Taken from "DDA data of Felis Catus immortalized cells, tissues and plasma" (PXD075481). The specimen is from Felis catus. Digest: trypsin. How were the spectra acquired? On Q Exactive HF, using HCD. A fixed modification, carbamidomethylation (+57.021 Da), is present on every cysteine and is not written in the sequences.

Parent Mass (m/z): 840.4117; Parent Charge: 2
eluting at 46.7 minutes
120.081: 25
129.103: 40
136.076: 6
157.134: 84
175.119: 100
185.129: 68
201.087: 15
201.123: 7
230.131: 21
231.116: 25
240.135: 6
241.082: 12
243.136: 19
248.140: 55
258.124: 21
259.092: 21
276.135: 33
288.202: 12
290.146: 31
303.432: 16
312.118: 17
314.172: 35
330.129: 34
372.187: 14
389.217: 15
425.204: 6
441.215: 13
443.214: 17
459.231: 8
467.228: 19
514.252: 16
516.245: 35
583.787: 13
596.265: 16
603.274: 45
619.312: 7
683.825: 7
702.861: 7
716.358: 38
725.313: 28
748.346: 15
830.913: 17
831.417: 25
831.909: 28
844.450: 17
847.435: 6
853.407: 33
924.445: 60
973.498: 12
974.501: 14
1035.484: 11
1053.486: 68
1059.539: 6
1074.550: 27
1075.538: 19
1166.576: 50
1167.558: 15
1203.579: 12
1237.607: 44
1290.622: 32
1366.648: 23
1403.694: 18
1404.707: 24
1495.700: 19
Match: ALEEALEAKEEYER
ID confidence: 99%
Error: +2.3 ppm
Protein: Myosin heavy chain 10 (MYH10, A0ABI7Z1Y0)
Protein positions: 1512-1525
Organism: Felis catus
Fragment ions:
Imm-Y: 136.08
a2: 157.13
y1: 175.12
b2: 185.13
EA internal: 201.09
EE-H2O internal: 241.08
LE internal: 243.14
EE internal: 259.09
EEA-H2O internal: 312.12
b3: 314.17
EEA internal: 330.13
b4-H2O: 425.20
b4: 443.21
y3: 467.23
b5: 514.25
y9^2+: 583.79
y4: 596.27
y10^2+: 619.31
y11^2+: 683.83
y5: 725.31
y12^2+: 748.35
parent-H2O^2+: 831.42
parent-NH3^2+: 831.91
y6: 853.41
y7: 924.45
y8-H2O: 1035.48
y8: 1053.49
y9: 1166.58
y10: 1237.61
y11: 1366.65
y12: 1495.70
Further peaks fit a co-eluting peptide: QFLSETEKLSPEDR [z=2] - b2 276.14, y2 290.15, b3 389.22, y4 516.25, y5 603.27, y6 716.36, y7 844.45, y8 973.50, y9 1074.55, y10 1203.58, y11 1290.62, y12 1403.69